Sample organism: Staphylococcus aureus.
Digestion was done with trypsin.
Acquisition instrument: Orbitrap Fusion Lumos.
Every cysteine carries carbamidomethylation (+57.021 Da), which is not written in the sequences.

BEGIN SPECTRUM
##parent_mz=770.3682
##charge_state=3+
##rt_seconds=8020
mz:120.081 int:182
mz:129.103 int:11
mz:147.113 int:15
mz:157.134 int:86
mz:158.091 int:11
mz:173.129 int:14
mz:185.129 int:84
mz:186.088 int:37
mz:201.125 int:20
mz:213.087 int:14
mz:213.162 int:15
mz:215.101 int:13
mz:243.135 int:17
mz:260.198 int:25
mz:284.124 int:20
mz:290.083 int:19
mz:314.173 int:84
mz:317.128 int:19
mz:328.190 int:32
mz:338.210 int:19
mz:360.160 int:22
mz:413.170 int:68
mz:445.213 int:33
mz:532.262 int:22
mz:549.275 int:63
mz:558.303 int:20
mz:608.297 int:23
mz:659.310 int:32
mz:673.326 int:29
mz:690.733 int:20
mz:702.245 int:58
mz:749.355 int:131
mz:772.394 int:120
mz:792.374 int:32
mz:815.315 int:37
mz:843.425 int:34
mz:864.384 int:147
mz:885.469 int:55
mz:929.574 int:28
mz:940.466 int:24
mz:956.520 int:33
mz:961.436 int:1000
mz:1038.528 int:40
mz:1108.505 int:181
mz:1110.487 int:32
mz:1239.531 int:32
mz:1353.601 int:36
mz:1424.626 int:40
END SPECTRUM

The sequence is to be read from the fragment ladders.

Neutral precursor mass: 2308.083 Da, from m/z 770.3682 at charge 3+.

y-ion ladder, read starting at the C-terminus, from H2O plus a proton (19.018):
y1 147.113: +128.095 = K
y2 260.198: +113.085 = L/I
y4 549.275: +289.077 = tentatively C(+57.02) + E, order unknown
y6 749.355: +200.080 = tentatively A + E, order unknown
y7 864.384: +115.029 = D
y8 961.436: +97.052 = P
y9 1108.505: +147.069 = F
y10 1239.531: +131.026 = M
y12 1424.626: +185.095 = tentatively A + N, or G + Q, order unknown
From the last y ion to the whole peptide (MH+): 884.46 = residues not identified by this step

Reading the b ions from the N-terminus, with a proton (1.007) as the start:
b2 185.129: +184.122 = tentatively A + L/I, order unknown
b3 314.173: +129.044 = E
b4 445.213: +131.040 = M
b5 558.303: +113.090 = L/I
b6 673.326: +115.023 = D
b7 772.394: +99.068 = V
b8 885.469: +113.075 = L/I
b9 956.520: +71.051 = A

Given the precursor mass, the b ion at 956.520 and the y ion at 1239.531 break bonds that are 114.05 apart: N

What the steps support is [184.122]EMLDVLANMFPD[200.080][289.077]LK; they leave the rest open. Any L could be I.

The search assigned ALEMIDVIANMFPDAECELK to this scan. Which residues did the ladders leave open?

AL weighs 184.121, for the gap of 184.122.
AE weighs 200.080, for the gap of 200.080.
C[Carbamidomethyl]E weighs 289.073, for the gap of 289.077.
Whole peptide: calculated 2308.079 Da, measured 2308.083.

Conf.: near certain, 99%
Labelled peaks: {"imm(F)": 120.081, "y1-H2O": 129.103, "y1": 147.113, "a2": 157.134, "int(AN-CO)": 158.091, "b2": 185.129, "int(AN)": 186.088, "int(PD)": 213.087, "int(VI)": 213.162, "int(LE)": 243.135, "y2": 260.198, "int(PDA)": 284.124, "int(EC)": 290.083, "b3": 314.173, "int(ANM)": 317.128, "int(IDV)": 328.190, "int(MID)": 360.160, "int(PDAE)": 413.170, "b4": 445.213, "y4": 549.275, "b5": 558.303, "b6": 673.326, "int(PDAECE)": 702.245, "y6": 749.355, "b7": 772.394, "y7": 864.384, "b8": 885.469, "b9": 956.520, "y8": 961.436, "y9": 1108.505, "y10": 1239.531, "y11": 1353.601, "y12": 1424.626}